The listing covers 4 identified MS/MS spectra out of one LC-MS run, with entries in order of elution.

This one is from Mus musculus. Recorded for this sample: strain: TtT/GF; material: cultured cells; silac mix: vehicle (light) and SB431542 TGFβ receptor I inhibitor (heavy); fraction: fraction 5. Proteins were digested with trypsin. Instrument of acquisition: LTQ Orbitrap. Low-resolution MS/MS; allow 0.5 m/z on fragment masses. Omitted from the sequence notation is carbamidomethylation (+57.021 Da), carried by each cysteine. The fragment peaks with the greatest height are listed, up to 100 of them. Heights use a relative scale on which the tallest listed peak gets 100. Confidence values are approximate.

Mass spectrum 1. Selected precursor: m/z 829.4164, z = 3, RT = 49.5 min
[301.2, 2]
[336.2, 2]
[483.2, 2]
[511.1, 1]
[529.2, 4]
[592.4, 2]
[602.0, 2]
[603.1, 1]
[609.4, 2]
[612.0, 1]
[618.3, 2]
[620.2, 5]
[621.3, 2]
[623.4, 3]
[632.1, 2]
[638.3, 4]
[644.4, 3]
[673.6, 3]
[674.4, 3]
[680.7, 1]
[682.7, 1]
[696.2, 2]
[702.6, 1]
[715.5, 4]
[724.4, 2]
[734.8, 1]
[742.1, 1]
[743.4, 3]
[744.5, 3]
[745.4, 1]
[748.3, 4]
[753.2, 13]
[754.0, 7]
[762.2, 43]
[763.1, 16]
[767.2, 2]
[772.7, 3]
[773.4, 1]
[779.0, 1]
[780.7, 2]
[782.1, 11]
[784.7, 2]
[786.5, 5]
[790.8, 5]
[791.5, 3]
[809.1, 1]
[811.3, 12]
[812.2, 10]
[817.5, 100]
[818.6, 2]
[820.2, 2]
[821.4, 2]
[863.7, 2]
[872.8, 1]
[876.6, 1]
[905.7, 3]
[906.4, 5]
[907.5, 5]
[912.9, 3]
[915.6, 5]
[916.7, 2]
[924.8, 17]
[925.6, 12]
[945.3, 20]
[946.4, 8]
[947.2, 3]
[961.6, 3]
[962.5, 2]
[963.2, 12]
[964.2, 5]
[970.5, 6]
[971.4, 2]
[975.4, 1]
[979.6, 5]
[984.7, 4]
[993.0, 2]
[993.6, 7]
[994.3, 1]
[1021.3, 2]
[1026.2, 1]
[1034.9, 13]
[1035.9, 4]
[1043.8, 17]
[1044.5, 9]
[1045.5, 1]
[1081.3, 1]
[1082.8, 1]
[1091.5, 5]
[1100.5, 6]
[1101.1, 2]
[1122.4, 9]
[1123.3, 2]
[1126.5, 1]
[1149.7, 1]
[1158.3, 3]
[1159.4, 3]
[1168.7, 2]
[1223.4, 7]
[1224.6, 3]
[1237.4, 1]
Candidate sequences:
1) ENGVTHPIDYHTTDYVDEIK[Label:13C(6)]K[Label:13C(6)]	firm
Explained intensity: 41%; Measured neutral mass: 2485.227 Da; Residues the ladder does not order: E1-H6, P7-D9, Y10-H11, T13-D14, E18-I19
Interpreted peaks: y4 (529.2); b6-H2O (620.2); b6-H2O isotope (621.3); y5 (644.4); y6 (743.4); y12-H2O++ (753.2); y12++ (762.2); b14-H2O++ or b14-NH3++ (782.1); b14++ (790.8); y13-NH3++ or y13-H2O++ (811.3); y7 (906.4); y15++ (924.8); b9-H2O (945.3); b9-H2O isotope (946.4); b9 (963.2); b9 isotope (964.2); b18-H2O++ or y17-H2O++ (1034.9); b18++ or y17++ (1043.8); b19++ (1100.5); y9 (1122.4); y9 isotope (1123.3); y10 (1223.4); y10 isotope (1224.6)

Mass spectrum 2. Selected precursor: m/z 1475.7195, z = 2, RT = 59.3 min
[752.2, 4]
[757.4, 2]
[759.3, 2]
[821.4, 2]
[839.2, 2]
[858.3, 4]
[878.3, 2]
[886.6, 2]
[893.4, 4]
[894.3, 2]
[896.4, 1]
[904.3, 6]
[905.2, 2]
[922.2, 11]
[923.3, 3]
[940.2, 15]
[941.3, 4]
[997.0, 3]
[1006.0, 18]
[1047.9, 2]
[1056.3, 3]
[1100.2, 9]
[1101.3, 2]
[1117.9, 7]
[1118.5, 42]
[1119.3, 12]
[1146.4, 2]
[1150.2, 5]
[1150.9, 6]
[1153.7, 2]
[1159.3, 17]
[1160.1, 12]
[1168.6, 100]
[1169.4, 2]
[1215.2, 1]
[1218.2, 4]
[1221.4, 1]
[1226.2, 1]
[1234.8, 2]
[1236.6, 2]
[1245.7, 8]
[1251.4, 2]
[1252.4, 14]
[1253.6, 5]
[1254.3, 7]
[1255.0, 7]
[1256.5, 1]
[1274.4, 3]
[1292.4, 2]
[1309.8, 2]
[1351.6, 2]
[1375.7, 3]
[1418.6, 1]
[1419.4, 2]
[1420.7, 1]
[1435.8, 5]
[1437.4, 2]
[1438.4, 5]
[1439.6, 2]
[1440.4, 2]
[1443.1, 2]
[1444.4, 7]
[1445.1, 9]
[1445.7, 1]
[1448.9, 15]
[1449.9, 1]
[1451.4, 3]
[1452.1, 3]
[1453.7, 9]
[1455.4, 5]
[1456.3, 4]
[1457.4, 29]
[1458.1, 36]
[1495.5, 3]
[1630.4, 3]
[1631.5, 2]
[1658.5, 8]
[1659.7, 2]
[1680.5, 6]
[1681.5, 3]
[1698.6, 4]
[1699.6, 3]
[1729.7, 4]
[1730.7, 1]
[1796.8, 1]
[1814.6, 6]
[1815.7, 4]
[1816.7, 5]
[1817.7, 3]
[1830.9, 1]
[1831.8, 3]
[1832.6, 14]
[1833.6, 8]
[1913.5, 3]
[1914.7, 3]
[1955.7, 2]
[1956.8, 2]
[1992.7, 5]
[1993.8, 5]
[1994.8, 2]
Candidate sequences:
1) LSLEGDHSTPPSAYGSVK[Label:13C(6)]PYTNFDAER[Label:13C(6)]	firm
Explained intensity: 53%; Measured neutral mass: 2949.424 Da; Residues the ladder does not order: L1-S2, L3-D6, G15-S16, P19-Y20, N22-R27
Interpreted peaks: b7 (752.2); y6 (757.4); b8 (839.2); y7 (858.3); b9-H2O (922.2); b9-H2O isotope (923.3); b9 (940.2); b9 isotope (941.3); y18++ (1006.0); y19++ (1056.3); y20++ (1100.2); y9 (1118.5); y9 isotope (1119.3); y21++ (1168.6); y10 (1252.4); b13-H2O (1274.4); y11 (1351.6); y25++ (1375.7); b14-H2O (1437.4); b14 (1455.4); b14 isotope (1456.3); y13 (1495.5); y14 (1658.5); y14 isotope (1659.7); b17-H2O (1680.5); b17-H2O isotope (1681.5); b17 (1698.6); b17 isotope (1699.6); y15 (1729.7); y15 isotope (1730.7); b18-H2O (1814.6); y16 (1816.7); y16 isotope (1817.7); b18 (1832.6); b18 isotope (1833.6)

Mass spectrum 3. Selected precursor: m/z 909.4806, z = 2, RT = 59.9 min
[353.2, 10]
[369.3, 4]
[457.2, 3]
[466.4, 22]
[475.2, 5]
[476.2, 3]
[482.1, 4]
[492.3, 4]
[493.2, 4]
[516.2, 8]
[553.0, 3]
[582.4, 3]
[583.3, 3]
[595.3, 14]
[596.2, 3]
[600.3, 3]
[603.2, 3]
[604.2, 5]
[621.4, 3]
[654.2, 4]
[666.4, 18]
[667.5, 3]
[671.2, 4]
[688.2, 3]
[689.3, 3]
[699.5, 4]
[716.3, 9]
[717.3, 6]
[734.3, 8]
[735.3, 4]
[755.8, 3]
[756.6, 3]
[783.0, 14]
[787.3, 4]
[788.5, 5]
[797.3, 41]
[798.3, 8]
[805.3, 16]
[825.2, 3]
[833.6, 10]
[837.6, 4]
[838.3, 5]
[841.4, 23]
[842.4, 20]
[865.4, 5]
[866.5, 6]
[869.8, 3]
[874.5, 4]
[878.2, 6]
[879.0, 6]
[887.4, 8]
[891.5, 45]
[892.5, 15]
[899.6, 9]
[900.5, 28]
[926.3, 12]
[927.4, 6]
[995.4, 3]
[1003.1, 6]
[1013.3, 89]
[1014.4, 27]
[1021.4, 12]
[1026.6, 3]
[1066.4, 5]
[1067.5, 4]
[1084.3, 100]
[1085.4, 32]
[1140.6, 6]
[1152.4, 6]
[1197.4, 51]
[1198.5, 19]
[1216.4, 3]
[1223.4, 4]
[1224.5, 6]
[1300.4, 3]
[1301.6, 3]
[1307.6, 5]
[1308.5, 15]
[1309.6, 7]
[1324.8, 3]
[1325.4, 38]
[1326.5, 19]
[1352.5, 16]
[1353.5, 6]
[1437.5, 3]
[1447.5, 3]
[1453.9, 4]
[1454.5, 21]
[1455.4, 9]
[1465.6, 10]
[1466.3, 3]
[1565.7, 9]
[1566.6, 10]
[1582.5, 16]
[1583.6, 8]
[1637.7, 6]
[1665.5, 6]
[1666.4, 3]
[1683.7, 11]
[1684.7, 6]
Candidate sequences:
1) K[Label:13C(6)]TQEQLASEMAELTAR[Label:13C(6)]	firm
Explained intensity: 73%; Measured neutral mass: 1816.947 Da; Residues the ladder does not order: none
Interpreted peaks: y3 (353.2); y4 (466.4); b4-H2O (475.2); b4 (493.2); y5 (595.3); y5 isotope (596.2); b5-H2O (603.2); b5-NH3 (604.2); y6 (666.4); y6 isotope (667.5); b6-H2O (716.3); b6 (734.3); b6 isotope (735.3); y14-H2O++ (783.0); b7-H2O (787.3); b7-NH3 (788.5); y7 (797.3); y7 isotope (798.3); b7 (805.3); p-H2O++ (900.5); y8 (926.3); y8 isotope (927.4); y9-H2O (995.4); y9 (1013.3); y9 isotope (1014.4); b9 (1021.4); y10-H2O (1066.4); y10 (1084.3); y10 isotope (1085.4); b10 (1152.4); y11 (1197.4); y11 isotope (1198.5); b11 (1223.4); y12-H2O (1307.6); y12-NH3 (1308.5); y12-NH3 isotope (1309.6); y12 (1325.4); y12 isotope (1326.5); b12 (1352.5); b12 isotope (1353.5); b13-H2O (1447.5); y13 (1454.5); y13 isotope (1455.4); b13 (1465.6); y14-NH3 (1565.7); b14 (1566.6); y14 (1582.5); y14 isotope (1583.6); b15 (1637.7); y15 (1683.7); y15 isotope (1684.7)

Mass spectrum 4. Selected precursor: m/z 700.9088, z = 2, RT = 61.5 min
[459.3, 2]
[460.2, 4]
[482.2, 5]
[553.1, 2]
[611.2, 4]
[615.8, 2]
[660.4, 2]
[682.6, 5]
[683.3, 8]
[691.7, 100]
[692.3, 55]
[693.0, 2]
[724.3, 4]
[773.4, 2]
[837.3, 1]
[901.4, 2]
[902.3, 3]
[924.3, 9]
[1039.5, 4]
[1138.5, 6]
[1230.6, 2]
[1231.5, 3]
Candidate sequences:
1) QK[Label:13C(6)]VDSLLESLEK[Label:13C(6)]	firm
Explained intensity: 64%; Measured neutral mass: 1399.803 Da; Residues the ladder does not order: Q1-K2, S5-L6, S9-K12
Interpreted peaks: b4-H2O (459.3); y4 (482.2); y5 (611.2); p-H2O++ (691.7); y6 (724.3); b7-NH3 (773.4); b8-H2O (901.4); b8-NH3 (902.3); y8 (924.3); y9 (1039.5); y10 (1138.5); b11-NH3 (1231.5)